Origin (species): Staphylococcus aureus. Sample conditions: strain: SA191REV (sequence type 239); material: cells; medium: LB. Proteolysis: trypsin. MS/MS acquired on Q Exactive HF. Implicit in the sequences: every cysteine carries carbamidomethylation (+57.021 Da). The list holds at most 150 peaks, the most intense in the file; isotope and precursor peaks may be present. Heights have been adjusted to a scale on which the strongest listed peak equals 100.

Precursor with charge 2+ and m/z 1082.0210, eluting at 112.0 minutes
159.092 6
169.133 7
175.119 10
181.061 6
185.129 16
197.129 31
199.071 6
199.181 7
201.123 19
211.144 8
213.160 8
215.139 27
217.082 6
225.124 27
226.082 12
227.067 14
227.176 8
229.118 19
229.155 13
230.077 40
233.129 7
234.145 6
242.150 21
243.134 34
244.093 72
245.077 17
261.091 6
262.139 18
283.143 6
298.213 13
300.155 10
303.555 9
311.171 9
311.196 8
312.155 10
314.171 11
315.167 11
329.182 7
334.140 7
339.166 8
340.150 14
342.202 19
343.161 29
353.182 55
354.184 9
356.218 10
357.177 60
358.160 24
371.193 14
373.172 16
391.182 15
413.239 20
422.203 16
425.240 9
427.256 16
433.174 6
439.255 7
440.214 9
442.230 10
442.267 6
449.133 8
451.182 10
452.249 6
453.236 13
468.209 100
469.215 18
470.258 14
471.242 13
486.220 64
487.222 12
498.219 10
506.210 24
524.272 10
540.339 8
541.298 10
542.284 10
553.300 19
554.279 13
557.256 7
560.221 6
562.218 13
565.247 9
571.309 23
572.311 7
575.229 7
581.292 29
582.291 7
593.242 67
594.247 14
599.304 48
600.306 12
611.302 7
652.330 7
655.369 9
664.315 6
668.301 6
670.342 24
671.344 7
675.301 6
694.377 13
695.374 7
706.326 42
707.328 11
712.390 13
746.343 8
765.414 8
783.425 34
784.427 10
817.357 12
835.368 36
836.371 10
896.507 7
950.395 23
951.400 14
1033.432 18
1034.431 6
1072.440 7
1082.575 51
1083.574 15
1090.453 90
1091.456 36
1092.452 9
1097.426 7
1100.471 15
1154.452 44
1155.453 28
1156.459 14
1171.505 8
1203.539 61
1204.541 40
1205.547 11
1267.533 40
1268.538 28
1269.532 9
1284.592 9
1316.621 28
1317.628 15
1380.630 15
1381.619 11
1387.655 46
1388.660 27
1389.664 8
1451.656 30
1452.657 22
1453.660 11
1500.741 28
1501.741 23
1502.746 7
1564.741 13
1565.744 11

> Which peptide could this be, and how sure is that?
ELQDIIAILGM[Oxidation]DELSDEDK
Confidence in the match: confident

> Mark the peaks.
185.13	int IA
199.18	int II-CO
201.12	int LS
215.14	a2
217.08	int DE-CO
225.12	b2-H2O
227.07	int DE-H2O
227.18	int II
229.12	int DI
242.15	int LQ
243.13	b2
244.09	int QD
245.08	int DE
262.14	y2
298.21	int IIA
340.15	int DEL-H2O
342.20	int DII
353.18	b3-H2O
354.18	b3-H2O iso1
357.18	int LQD
358.16	int DEL
371.19	b3
373.17	y3-H2O
391.18	y3
413.24	int DIIA
433.17	int LGM[Oxidation]D
449.13	int GM[Oxidation]DE
468.21	b4-H2O
469.22	b4-H2O iso1
470.26	int LQDI
486.22	b4
487.22	b4 iso1
506.21	y4
571.31	a5
572.31	a5 iso1
575.23	y5-H2O
581.29	b5-H2O
582.29	b5-H2O iso1
593.24	y5
594.25	y5 iso1
599.30	b5
600.31	b5 iso1
694.38	b6-H2O
706.33	y6
707.33	y6 iso1
712.39	b6
765.41	b7-H2O
783.43	b7
784.43	b7 iso1
817.36	y7-H2O
835.37	y7
836.37	y7 iso1
896.51	b8
950.40	y8
951.40	y8 iso1
1033.43	y9-CH4SO
1034.43	y9-CH4SO iso1
1090.45	y10-CH4SO
1091.46	y10-CH4SO iso1
1092.45	y10-CH4SO iso2
1097.43	y9
1154.45	y10
1155.45	y10 iso1
1156.46	y10 iso2
1203.54	y11-CH4SO
1204.54	y11-CH4SO iso1
1205.55	y11-CH4SO iso2
1267.53	y11
1268.54	y11 iso1
1269.53	y11 iso2
1316.62	y12-CH4SO
1317.63	y12-CH4SO iso1
1380.63	y12
1387.66	y13-CH4SO
1388.66	y13-CH4SO iso1
1389.66	y13-CH4SO iso2
1451.66	y13
1452.66	y13 iso1
1453.66	y13 iso2
1500.74	y14-CH4SO
1501.74	y14-CH4SO iso1
1502.75	y14-CH4SO iso2
1564.74	y14
1565.74	y14 iso1